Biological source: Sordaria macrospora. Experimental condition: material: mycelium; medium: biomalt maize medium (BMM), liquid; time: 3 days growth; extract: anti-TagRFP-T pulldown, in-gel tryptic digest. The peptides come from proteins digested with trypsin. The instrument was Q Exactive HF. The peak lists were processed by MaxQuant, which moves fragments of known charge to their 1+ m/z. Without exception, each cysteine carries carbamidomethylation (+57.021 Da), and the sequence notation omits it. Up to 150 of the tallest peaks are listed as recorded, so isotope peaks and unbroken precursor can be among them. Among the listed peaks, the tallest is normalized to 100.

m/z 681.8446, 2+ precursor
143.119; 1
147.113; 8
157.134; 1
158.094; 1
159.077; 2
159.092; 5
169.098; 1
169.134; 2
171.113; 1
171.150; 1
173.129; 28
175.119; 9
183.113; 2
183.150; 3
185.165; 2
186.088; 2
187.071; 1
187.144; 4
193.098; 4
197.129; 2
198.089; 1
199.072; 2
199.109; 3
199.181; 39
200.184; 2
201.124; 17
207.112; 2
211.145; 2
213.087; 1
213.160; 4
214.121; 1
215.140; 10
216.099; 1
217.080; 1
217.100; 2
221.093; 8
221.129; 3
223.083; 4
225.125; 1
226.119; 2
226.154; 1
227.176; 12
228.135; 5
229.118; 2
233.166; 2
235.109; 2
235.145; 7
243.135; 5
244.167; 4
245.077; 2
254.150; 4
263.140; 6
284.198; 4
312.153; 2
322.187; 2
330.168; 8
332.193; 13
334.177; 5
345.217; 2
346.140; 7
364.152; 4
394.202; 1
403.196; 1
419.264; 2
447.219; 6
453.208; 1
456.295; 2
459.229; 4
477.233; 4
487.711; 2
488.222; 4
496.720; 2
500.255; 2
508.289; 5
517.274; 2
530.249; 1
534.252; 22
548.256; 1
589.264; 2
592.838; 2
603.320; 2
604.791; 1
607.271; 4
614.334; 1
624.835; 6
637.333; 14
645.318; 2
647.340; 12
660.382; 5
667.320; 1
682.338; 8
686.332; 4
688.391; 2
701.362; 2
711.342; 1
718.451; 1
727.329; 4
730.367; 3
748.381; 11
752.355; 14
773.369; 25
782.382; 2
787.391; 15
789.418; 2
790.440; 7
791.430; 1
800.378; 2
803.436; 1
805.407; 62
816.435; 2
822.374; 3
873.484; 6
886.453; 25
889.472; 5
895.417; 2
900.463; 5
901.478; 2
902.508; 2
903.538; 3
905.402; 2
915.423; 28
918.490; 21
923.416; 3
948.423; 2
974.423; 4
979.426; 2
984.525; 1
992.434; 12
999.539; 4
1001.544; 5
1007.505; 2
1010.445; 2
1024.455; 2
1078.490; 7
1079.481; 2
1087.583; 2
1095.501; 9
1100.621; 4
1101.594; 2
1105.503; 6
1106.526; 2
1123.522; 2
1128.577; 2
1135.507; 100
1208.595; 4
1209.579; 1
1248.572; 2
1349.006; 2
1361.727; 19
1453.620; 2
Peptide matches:
  FSELLSWNNPR (0.90)
PTMs: none
Elemental formula: C62H91N17O18
Share of listed intensity explained: 11%
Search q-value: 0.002
Fragment assignments: y1-17 = 158.094, W immonium = 159.092, y1 = 175.119, a2 = 207.112, b2-18 = 217.100, b2 = 235.109, b3-18 = 346.140, b3 = 364.152, b4-18 = 459.229, b4 = 477.233, y4 = 500.255, y5 = 686.332, y6 = 773.369, y7 = 886.453, y8 = 999.539, y9 = 1128.577